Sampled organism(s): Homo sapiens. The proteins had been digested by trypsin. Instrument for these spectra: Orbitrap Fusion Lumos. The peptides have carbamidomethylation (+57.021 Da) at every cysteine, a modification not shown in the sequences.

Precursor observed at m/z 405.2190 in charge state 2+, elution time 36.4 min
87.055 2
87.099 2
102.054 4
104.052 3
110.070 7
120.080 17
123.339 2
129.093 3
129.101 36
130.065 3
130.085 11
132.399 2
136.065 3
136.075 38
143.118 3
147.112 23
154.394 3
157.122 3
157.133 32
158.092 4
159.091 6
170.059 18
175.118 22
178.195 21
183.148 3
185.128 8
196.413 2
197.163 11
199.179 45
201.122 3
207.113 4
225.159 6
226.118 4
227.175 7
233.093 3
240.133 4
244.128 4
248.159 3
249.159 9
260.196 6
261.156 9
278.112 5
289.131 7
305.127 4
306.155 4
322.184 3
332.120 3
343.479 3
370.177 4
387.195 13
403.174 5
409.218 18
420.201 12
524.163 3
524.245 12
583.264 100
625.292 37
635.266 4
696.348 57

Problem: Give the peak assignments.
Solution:
175.12  y1 +R
306.16  y2 +M
420.20  y4 +GG
583.26  y5 +Y
696.35  y6 +L
227.18  b2 +LL
158.09  y1-NH3
289.13  y2-NH3
403.17  y4-NH3
199.18  a2
278.11  int(YGG)
104.05  immonium M
136.08  immonium Y

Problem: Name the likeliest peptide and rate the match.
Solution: LLYGGMR
How sure: almost certain, 98%
Also possible: -

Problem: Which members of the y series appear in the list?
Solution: y1, y2, y4, y5 and y6.